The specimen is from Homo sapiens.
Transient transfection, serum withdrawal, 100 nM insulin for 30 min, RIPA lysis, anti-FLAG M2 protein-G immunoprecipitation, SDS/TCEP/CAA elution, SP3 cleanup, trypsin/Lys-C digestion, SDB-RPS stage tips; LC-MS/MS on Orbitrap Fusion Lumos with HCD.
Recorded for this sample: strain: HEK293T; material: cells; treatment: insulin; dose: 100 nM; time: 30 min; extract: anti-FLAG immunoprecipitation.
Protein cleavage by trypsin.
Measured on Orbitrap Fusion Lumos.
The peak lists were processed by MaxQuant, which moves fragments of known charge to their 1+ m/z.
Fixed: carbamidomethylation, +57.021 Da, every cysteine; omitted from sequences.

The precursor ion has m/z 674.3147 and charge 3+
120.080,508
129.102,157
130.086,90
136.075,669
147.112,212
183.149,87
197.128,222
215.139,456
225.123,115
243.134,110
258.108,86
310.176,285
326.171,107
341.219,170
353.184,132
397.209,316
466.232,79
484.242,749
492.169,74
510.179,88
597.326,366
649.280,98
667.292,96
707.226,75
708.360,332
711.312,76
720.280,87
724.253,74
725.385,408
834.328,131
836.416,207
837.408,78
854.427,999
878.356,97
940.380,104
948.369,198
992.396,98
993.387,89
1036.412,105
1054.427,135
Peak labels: 129.10 -> y1-18 | 130.09 -> y1-17 | 136.08 -> Imm-Y | 147.11 -> y1 | 215.14 -> a2 | 225.12 -> b2-18 | 243.13 -> b2 | 258.11 -> int(EQ) | 310.18 -> y2 | 326.17 -> b3-18 | 397.21 -> y3 | 466.23 -> y4-18 | 484.24 -> y4 | 597.33 -> y5 | 708.36 -> y6-17 | 711.31 -> b6 | 725.39 -> y6 | 836.42 -> y7-18 | 837.41 -> y7-17 | 854.43 -> y7 | 940.38 -> b8 | 1036.41 -> b9-18 | 1054.43 -> b9
Putative peptide: ELTTEIDNNIEQISSYK and an aluminium ion in place of three protons (+23.958 Da), position not fixed by the fragments
Probability correct: 0.90
Protein match: Keratin, type I cytoskeletal 10 (KRT10, P13645) | Residues: 346-362